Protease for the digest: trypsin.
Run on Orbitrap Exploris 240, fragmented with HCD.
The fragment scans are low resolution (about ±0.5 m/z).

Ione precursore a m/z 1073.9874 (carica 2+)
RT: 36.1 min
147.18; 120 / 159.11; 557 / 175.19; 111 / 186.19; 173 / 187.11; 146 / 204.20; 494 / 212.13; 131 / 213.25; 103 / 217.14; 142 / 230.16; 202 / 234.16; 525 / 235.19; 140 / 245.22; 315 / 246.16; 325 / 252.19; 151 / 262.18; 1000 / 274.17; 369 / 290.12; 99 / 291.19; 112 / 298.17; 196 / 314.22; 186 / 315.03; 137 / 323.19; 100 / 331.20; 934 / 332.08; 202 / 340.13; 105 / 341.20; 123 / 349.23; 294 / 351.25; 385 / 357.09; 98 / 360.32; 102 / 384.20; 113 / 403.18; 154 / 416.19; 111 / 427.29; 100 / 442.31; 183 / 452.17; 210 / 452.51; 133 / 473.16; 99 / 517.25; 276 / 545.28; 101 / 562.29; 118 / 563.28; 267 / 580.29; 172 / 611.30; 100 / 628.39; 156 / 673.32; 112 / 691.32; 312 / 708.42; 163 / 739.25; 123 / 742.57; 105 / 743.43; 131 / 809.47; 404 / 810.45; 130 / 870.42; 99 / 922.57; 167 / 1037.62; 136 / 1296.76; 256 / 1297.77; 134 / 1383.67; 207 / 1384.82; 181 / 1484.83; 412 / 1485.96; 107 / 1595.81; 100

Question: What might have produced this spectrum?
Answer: NFSWQTSGSDDLTQQTFGK
Confidence in the match: 99%

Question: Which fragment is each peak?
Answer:
y1: 147.18
y2: 204.20
y3: 351.25
y4: 452.17
y5: 580.29
y6: 708.42
y7: 809.47
y8: 922.57
y9: 1037.62
y12: 1296.76
y13: 1383.67
y14: 1484.83
b2: 262.18
b3: 349.23
y2-H2O: 186.19
y5-H2O: 562.29
y5-NH3: 563.28
y15-NH3: 1595.81
b2-NH3: 245.22
b3-H2O: 331.20
b4-H2O: 517.25
a2: 234.16
imm(W): 159.11
y7 M+1: 810.45
y12 M+1: 1297.77
y13 M+1: 1384.82
y14 M+1: 1485.96

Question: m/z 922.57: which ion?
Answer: That's y8 at m/z 922.57, in other words the last 8 residues (LTQQTFGK), charge 1+.

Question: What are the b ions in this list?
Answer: b2 and b3.

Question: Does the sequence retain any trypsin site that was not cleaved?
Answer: No.

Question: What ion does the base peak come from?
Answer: m/z 262.18 is assigned as b2, that is, the first 2 residues (NF), charge 1+.